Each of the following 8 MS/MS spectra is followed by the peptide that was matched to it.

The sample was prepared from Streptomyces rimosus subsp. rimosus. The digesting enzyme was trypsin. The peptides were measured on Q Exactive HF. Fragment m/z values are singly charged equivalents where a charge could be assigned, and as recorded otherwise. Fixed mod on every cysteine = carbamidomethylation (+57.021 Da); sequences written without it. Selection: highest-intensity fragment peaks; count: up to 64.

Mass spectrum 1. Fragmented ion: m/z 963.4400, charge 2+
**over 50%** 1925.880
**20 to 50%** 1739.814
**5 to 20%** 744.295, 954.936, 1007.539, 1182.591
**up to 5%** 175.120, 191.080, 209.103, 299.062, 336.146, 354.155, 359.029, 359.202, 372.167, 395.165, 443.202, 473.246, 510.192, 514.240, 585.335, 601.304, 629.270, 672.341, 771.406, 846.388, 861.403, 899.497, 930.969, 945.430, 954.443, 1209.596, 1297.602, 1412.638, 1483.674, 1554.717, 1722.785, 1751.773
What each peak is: 175.120: y_1; 585.335: y_5; 1007.539: y_8; 1209.596: y_10; 1739.814: y_14; 1751.773: b_15; 1722.785: y_14-NH3; 861.403: y_14-H2O(2+); 954.443: precursor-H2O(2+); 954.936: precursor-NH3(2+); 1925.880: precursor
Matches:
1. ADWSQESDHERPLAER (confidence 90%)

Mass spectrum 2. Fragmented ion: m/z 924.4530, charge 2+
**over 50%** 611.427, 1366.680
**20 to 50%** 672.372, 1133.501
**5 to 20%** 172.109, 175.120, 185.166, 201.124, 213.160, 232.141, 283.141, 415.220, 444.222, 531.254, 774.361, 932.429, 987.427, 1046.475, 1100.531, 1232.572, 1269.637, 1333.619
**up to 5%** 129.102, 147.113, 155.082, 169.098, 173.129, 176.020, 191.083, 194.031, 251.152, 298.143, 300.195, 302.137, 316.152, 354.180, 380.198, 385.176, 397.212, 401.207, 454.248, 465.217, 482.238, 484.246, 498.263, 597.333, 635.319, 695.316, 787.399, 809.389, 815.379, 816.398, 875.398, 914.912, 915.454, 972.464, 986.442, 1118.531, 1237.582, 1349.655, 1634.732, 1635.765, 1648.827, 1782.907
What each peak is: 175.120: y_1; 672.372: y_6; 787.399: y_7; 915.454: y_8; 1269.637: y_11; 635.319: y_11(2+); 1366.680: y_12; 1648.827: y_15; 354.180: b_5; 482.238: b_6; 1349.655: y_12-NH3; 816.398: y_15-NH3(2+); 465.217: b_6-NH3; 172.109: a_3; 283.141: internal PGQ; 298.143: internal PAE; 380.198: internal PGQP; 401.207: internal AELS; 695.316: internal PPAWQD
Matches:
1. AGAPGQPPAWQDPAELSR (confidence 90%)
Probable second peptide in the scan: VLSDVTVSNGTGWSPDGR (2+, m/z 923.95): 213.160: b_2; 232.141: y_2; 300.195: b_3; 415.220: b_4; 444.222: y_4; 531.254: y_5; 774.361: y_7; 932.429: y_9; 1046.475: y_10; 1133.501: y_11; 1232.572: y_12; 1333.619: y_13

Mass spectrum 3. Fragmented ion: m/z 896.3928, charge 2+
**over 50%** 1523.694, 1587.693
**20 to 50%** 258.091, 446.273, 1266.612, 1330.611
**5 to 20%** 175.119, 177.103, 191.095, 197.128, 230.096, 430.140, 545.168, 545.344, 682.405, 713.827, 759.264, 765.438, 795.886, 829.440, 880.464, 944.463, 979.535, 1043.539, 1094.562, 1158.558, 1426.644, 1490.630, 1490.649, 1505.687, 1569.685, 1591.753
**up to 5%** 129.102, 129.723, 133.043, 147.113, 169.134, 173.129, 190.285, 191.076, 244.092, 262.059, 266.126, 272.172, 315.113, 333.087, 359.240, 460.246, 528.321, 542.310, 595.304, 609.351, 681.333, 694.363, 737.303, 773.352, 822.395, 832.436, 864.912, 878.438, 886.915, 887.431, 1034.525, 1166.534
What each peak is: 175.119: y_1; 359.240: y_3; 446.273: y_4; 545.344: y_5; 682.405: y_6; 829.440: y_7; 944.463: y_8; 1043.539: y_9; 1158.558: y_10; 1330.611: y_12; 1490.630: y_13; 1587.693: y_14; 528.321: y_5-NH3; 765.438: y_7-CH4SO; 880.464: y_8-CH4SO; 979.535: y_9-CH4SO; 1094.562: y_10-CH4SO; 1266.612: y_12-CH4SO; 1426.644: y_13-CH4SO; 737.303: y_13-NH3(2+); 1523.694: y_14-CH4SO; 1569.685: y_14-H2O; 177.103: a_2; 315.113: internal PCG; 333.087: internal CGD; 430.140: internal PCGD; 545.168: internal PCGDD; 133.043: immonium C(cam)
Matches:
1. GFPCGDDVDM(ox)HVSALR (confidence 99%)

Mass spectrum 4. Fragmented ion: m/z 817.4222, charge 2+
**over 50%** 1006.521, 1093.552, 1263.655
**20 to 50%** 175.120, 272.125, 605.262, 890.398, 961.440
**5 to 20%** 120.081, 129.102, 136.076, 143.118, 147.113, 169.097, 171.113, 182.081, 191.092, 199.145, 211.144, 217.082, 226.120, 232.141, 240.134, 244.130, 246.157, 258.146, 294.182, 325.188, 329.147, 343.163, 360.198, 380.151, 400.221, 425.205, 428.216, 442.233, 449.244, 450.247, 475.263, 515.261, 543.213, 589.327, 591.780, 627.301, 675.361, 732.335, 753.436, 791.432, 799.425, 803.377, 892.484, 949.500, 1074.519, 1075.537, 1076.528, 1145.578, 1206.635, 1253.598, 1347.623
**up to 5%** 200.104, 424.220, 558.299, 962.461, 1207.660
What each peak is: 175.120: y_1; 246.157: y_2; 589.327: y_5; 791.432: y_7; 892.484: y_8; 949.500: y_9; 1006.521: y_10; 1093.552: y_11; 1206.635: y_12; 1263.655: y_13; 272.125: b_3; 428.216: b_5; 1075.537: y_11-H2O; 1076.528: y_11-NH3; 244.130: a_3; 400.221: a_5; 143.118: internal GL-CO; 171.113: internal GL; 199.145: internal VV; 240.134: internal GLS-H2O; 258.146: internal GLS
Matches:
1. GDVVGLSGGTTTTEIAR (confidence 99%)

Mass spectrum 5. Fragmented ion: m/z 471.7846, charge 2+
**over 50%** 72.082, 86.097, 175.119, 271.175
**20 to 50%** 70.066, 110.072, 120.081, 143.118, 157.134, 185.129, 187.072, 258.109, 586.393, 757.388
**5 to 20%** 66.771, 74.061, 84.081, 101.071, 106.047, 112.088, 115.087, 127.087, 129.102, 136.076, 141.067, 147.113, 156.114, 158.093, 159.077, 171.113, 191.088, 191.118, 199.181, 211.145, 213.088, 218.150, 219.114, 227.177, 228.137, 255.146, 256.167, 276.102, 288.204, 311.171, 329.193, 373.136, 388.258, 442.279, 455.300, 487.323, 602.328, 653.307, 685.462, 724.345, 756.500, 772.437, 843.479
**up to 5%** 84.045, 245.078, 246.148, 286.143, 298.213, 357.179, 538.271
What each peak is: 147.113: y_1; 218.150: y_2; 388.258: y_4; 487.323: y_5; 586.393: y_6; 685.462: y_7; 756.500: y_8; 187.072: b_2; 258.109: b_3; 357.179: b_4; 129.102: y_1-H2O; 159.077: a_2; 256.167: internal VVG; 286.143: internal DAV; 298.213: internal VVV; 72.082: immonium V; 84.081: immonium K-NH3; 86.097: immonium L/I
Matches:
1. ADAVVVGLAK (confidence 99%)

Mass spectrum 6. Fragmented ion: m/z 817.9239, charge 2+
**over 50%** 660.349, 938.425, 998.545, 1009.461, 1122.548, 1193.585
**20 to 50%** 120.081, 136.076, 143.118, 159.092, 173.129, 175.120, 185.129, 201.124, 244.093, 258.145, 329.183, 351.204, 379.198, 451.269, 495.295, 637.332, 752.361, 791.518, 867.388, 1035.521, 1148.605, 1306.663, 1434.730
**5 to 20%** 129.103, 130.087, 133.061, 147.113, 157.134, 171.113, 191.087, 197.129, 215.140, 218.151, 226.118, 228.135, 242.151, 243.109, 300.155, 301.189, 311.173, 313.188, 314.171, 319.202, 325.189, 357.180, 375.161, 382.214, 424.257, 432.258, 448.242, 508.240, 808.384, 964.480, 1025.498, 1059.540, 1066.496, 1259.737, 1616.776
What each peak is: 175.120: y_1; 451.269: y_3; 637.332: y_5; 752.361: y_6; 867.388: y_7; 938.425: y_8; 1009.461: y_9; 1122.548: y_10; 1193.585: y_11; 1306.663: y_12; 1434.730: y_14; 201.124: b_2; 258.145: b_3; 329.183: b_4; 311.173: b_4-H2O; 424.257: b_5-H2O; 495.295: b_6-H2O; 173.129: a_2; 301.189: a_4; 157.134: internal AL-CO; 185.129: internal AL; 228.135: internal VGA; 242.151: internal GAL; 300.155: internal ADL; 313.188: internal GALA; 136.076: immonium Y
Matches:
1. TVGALALAADDADLYR (confidence 99%)

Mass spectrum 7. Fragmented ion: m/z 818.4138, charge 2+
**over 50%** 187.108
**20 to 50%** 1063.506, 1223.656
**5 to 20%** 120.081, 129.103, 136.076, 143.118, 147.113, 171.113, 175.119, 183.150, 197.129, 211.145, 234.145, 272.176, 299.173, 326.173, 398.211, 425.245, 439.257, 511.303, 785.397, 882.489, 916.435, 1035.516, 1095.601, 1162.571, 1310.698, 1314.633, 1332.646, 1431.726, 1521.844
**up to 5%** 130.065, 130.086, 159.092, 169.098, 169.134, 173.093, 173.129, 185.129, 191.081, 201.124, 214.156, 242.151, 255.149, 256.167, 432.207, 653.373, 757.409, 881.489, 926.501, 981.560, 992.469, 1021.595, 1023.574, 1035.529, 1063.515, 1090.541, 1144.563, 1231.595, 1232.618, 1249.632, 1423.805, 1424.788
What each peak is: 187.108: y_2; 171.113: b_2; 785.397: b_7; 916.435: b_8; 1063.506: b_9; 1162.571: b_10; 169.098: y_2-H2O; 1144.563: b_10-H2O; 1231.595: b_11-H2O; 1332.646: b_12-H2O; 143.118: a_2; 1035.516: a_9; 169.134: internal VP-CO; 173.129: internal TV-CO; 197.129: internal VP; 201.124: internal TV; 120.081: immonium F; 136.076: immonium Y
Matches:
1. AVNSYLHMFVSTVPA (confidence 90%)

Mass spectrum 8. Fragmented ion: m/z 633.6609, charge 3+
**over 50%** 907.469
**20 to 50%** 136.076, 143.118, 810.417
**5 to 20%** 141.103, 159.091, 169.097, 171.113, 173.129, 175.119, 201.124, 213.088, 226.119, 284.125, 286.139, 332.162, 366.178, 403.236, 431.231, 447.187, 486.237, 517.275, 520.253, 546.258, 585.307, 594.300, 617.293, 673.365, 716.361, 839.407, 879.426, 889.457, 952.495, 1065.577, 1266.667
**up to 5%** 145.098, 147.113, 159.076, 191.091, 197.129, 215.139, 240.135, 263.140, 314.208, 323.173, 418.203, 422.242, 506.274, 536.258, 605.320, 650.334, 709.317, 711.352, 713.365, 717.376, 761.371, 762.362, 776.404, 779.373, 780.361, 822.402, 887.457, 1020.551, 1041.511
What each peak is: 147.113: y_1; 422.242: y_3; 585.307: y_4; 713.365: y_5; 810.417: y_6; 907.469: y_7; 1020.551: y_8; 171.113: b_2; 286.139: b_3; 617.293: b_6; 716.361: b_7; 879.426: b_8; 143.118: a_2; 141.103: internal PA-CO; 169.097: internal PA; 213.088: internal DP; 226.119: internal PQ; 263.140: internal YV; 284.125: internal DPA; 323.173: internal PPQ; 332.162: internal PAY; 431.231: internal PAYV; 447.187: internal DPAY; 486.237: internal PPQY; 136.076: immonium Y
Matches:
1. AVDPAYVYLPPQYFQK (confidence 99%)